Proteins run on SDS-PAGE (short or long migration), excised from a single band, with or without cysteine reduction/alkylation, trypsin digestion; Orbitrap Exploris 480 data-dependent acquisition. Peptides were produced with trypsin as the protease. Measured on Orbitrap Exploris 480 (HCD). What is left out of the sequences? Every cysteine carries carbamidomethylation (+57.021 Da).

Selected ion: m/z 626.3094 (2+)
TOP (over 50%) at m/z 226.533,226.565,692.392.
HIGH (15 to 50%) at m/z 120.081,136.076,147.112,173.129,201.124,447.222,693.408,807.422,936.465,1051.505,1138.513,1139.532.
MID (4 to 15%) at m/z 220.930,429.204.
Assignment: LSDEDPTFTVK
Assignment confidence: 0.99
Precursor mass error: +1.0 ppm | Cleavages seen: 6 of 10 | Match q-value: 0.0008 | Precursor neutral mass: 1250.604 Da
Peak assignments: 147.112 = y1+; 692.392 = y6+; 807.422 = y7+; 936.465 = y8+; 1051.505 = y9+; 1138.513 = y10+; 201.124 = b2+; 173.129 = a2+; 447.222 = int(PTFT); 120.081 = F immonium